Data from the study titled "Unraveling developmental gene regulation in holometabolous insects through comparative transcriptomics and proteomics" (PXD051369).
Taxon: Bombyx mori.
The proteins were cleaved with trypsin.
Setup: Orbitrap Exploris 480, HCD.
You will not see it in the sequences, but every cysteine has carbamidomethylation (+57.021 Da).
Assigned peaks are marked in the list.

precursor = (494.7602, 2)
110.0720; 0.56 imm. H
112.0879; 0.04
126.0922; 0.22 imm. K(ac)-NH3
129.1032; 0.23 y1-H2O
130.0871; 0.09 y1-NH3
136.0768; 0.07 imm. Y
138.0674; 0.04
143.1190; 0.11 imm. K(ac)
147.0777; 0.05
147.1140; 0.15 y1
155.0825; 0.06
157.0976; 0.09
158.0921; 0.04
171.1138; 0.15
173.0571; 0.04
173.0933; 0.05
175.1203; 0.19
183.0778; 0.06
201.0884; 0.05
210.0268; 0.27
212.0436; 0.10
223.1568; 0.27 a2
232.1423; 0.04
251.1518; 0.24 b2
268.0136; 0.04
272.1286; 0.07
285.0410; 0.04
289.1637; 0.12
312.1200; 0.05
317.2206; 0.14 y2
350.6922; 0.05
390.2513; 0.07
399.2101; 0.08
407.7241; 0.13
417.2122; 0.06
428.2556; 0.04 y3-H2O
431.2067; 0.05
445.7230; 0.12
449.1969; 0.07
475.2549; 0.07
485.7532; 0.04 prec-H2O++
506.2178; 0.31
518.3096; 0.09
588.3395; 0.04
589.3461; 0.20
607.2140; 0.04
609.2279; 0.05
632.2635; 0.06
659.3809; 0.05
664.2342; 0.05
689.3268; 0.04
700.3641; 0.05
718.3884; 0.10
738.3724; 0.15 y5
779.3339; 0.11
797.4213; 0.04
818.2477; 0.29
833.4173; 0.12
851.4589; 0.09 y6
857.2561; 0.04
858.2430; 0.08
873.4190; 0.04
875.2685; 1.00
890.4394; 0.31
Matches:
1) HLYEEK(ac)K: moderate, 75%